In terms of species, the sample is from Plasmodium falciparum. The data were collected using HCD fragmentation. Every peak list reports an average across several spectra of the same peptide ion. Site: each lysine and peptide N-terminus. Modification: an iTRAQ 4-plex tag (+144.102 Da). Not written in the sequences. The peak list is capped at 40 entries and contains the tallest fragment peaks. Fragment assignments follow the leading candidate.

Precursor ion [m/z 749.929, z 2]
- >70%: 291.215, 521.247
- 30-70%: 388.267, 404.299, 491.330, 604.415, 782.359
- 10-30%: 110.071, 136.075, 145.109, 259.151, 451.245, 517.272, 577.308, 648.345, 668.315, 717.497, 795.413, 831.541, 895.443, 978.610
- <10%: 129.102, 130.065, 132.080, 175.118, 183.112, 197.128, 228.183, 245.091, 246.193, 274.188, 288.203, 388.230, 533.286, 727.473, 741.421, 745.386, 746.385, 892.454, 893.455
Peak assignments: 291.215 = y1 +K, 404.299 = y2 +L, 491.330 = y3 +S, 604.415 = y4 +L, 717.497 = y5 +I, 831.541 = y6 +N, 978.610 = y7 +F, 259.151 = b1 +N, 521.247 = b3 +FD, 668.315 = b4 +F, 782.359 = b5 +N, 895.443 = b6 +I, 274.188 = y1-NH3, 741.421 = precursor-NH3^2+, 145.109 = cleaved tag
Suggested sequence: NFDFNILSLK [high]
Modified residues: only the fixed ones; Elemental formula: C65[13C]6H111N15[15N]2O18; Explained intensity: 65%; Cleavages seen: 8 of 9; Order taken from the database: F2-D3